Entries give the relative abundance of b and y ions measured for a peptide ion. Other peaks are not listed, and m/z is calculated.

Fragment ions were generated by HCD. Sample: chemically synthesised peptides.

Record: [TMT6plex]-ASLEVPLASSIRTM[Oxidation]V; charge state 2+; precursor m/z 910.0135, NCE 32
265.122 | 3 (y2); 301.207 | 34 (b1);
366.169 | 4 (y3); 388.239 | 29 (b2);
501.323 | 23 (b3); 630.366 | 100 (b4);
727.432 | 17 (b12++); 729.434 | 100 (b5);
777.956 | 8 (b13++); 809.419 | 4 (y7);
851.474 | 8 (b14++); 939.571 | 9 (b7);
1010.608 | 8 (b8); 1090.593 | 38 (y10);
1184.672 | 4 (b10); 1189.661 | 8 (y11);
1318.703 | 3 (y12); 1518.820 | 5 (y14)

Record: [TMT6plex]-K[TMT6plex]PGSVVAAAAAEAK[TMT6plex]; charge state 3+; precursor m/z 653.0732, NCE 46
294.218 | 15 (b1++); 342.744 | 1 (b2++);
371.255 | 13 (b3++); 376.276 | 54 (y1);
414.771 | 100 (b4++); 447.313 | 49 (y2);
464.305 | 99 (b5++); 466.274 | 1 (y8++);
513.839 | 94 (b6++); 549.358 | 74 (b7++);
576.355 | 24 (y3); 584.876 | 27 (b8++);
587.428 | 54 (b1); 620.395 | 7 (b9++);
647.393 | 24 (y4); 718.430 | 16 (y5);
741.502 | 5 (b3); 789.467 | 11 (y6);
828.534 | 14 (b4); 860.504 | 6 (y7);
927.603 | 13 (b5); 931.541 | 6 (y8);
1026.671 | 4 (b6); 1030.609 | 1 (y9);
1097.708 | 2 (b7); 1168.745 | 2 (b8);
1239.782 | 1 (b9)

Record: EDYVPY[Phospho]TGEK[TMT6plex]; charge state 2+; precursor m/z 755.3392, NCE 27
245.077 | 8 (b2); 376.276 | 4 (y1);
408.140 | 22 (b3); 502.239 | 100 (y6++);
507.209 | 4 (b4); 551.773 | 9 (y7++);
562.340 | 3 (y3); 663.387 | 3 (y4);
906.417 | 2 (y5); 1003.470 | 36 (y6);
1102.538 | 1 (y7)

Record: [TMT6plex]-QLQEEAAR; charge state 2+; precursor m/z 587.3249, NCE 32
175.119 | 100 (y1); 317.193 | 59 (y3);
358.229 | 40 (b1); 446.236 | 32 (y4);
471.313 | 17 (b2); 575.278 | 14 (y5);
599.371 | 26 (b3); 703.337 | 20 (y6);
728.414 | 42 (b4); 816.421 | 42 (y7);
857.457 | 58 (b5); 928.494 | 62 (b6);
999.531 | 51 (b7)

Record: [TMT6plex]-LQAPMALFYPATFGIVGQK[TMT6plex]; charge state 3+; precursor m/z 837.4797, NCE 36
343.254 | 11 (b1); 376.276 | 51 (y1);
471.313 | 19 (b2); 504.334 | 20 (y2);
542.350 | 42 (b3); 561.356 | 100 (y3);
623.871 | 3 (y10++); 639.403 | 2 (b4);
660.424 | 76 (y4); 770.443 | 32 (b5);
773.508 | 12 (y5); 830.530 | 44 (y6);
841.480 | 78 (b6); 954.564 | 78 (b7);
977.598 | 19 (y7); 1078.646 | 10 (y8);
1101.633 | 57 (b8); 1149.683 | 8 (y9);
1246.736 | 33 (y10); 1264.696 | 43 (b9);
1409.799 | 3 (y11); 1432.786 | 3 (b11)

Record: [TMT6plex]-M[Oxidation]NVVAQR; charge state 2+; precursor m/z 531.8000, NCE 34
175.119 | 100 (y1); 303.178 | 4 (y2);
374.215 | 5 (y3); 377.206 | 9 (b1);
473.283 | 15 (y4); 572.352 | 8 (y5);
590.317 | 24 (b3); 686.394 | 36 (y6);
689.385 | 28 (b4); 760.422 | 18 (b5);
888.481 | 13 (b6)